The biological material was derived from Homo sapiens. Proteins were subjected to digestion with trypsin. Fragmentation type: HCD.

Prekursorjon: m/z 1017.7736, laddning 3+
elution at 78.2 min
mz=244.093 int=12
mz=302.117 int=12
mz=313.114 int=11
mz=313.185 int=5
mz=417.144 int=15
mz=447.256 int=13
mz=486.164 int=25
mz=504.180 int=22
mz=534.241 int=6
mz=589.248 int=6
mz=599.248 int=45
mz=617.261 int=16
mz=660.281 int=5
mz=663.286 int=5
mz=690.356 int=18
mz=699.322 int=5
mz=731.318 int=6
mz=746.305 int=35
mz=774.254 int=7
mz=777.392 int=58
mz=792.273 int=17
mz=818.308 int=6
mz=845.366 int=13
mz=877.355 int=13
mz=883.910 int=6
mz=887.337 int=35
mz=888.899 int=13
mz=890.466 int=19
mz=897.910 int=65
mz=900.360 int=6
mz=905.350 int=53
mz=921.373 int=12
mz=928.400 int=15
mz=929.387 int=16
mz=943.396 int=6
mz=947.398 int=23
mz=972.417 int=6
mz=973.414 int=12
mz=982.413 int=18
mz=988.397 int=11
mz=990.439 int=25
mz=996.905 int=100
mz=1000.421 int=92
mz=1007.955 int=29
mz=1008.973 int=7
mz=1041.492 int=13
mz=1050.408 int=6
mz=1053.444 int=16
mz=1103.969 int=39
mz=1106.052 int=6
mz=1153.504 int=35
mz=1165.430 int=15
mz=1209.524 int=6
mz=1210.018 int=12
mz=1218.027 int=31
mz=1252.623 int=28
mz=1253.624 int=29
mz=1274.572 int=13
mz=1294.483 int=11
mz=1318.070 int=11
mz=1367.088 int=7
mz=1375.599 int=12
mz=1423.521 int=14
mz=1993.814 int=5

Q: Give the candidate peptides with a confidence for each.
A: [+42.0106]-MQDSLEVTLPSKQEEEDEEEEEEEK [firm]

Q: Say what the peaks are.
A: internal QD 244.093, b2 302.117, internal PSK 313.185, b3 417.144, b4-H2O 486.164, b4 504.180, y4 534.241, b5-H2O 599.248, b5 617.261, y5 663.286, b6 746.305, b7 845.366, y7 921.373, b8-H2O 928.400, b8-NH3 929.387, y16-NH3 2+ 988.397, y16 2+ 996.905, b9-H2O 1041.492, y8 1050.408, y17 2+ 1053.444, y18 2+ 1103.969, y19 2+ 1153.504, y9 1165.430, y20-NH3 2+ 1209.524, y20-NH3 2+ 13C 1210.018, y20 2+ 1218.027, y21 2+ 1274.572, y10 1294.483, y22 2+ 1318.070, y23-NH3 2+ 1367.088, y23 2+ 1375.599, y11 1423.521